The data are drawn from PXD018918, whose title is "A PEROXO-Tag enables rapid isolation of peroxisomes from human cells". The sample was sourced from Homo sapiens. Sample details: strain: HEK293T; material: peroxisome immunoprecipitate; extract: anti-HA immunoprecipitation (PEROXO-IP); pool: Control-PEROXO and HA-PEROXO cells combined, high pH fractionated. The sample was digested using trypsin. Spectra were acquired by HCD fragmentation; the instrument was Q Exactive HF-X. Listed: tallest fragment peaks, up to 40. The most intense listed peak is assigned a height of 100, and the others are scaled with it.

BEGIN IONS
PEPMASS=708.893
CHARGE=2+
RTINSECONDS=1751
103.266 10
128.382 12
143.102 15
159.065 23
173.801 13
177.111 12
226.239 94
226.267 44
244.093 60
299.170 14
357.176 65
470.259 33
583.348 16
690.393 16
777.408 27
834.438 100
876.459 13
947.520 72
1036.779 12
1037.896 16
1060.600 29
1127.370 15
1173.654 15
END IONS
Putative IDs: {"DQLLLGPTYATPK": "90%"}
Bonds covered: 5 of 12
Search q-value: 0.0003
Protein's organism: Homo sapiens
Annotated peaks:
| m/z | ion |
|---|---|
| 244.093 | b2 |
| 357.176 | b3 |
| 470.259 | b4 |
| 583.348 | b5 |
| 777.408 | y7 |
| 834.438 | y8 |
| 947.520 | y9 |
| 1060.600 | y10 |